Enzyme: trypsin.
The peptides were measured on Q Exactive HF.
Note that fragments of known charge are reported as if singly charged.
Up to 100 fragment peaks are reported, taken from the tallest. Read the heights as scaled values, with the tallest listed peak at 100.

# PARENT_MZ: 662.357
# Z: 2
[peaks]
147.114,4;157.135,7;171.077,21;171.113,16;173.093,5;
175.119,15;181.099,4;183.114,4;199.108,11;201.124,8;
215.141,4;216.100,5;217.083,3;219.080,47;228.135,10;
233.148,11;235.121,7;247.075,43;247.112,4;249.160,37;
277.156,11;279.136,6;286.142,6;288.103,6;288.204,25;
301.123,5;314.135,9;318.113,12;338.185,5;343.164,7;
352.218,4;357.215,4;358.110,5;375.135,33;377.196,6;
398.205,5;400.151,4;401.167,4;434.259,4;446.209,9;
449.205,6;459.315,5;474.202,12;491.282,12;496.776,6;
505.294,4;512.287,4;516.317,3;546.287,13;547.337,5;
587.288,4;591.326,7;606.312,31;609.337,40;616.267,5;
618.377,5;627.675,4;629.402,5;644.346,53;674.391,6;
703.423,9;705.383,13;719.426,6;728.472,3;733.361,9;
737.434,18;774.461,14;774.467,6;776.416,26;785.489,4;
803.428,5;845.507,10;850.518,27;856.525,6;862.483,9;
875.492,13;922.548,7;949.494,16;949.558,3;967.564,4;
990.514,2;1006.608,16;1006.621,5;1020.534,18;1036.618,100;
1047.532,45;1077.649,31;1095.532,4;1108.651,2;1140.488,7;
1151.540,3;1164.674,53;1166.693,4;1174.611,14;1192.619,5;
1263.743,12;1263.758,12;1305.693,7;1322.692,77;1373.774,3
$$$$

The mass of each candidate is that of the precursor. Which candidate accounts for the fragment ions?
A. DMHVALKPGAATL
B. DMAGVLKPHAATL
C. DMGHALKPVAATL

Answer: B (DMAGVLKPHAATL).

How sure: almost certain
Peak assignments: 215.141 -> y2-18, 219.080 -> a2, 228.135 -> int(AGV), 233.148 -> y2, 247.075 -> b2, 318.113 -> b3, 357.215 -> y4-18, 375.135 -> b4, 377.196 -> int(PHAA), 398.205 -> b8-17^2+, 446.209 -> a5, 474.202 -> b5, 512.287 -> y5, 546.287 -> b11^2+, 587.288 -> b6, 591.326 -> y6-18, 609.337 -> y6, 719.426 -> y7-18, 737.434 -> y7, 850.518 -> y8, 949.494 -> b9, 1006.608 -> y10, 1020.534 -> b10, 1077.649 -> y11, 1174.611 -> b12-18, 1192.619 -> b12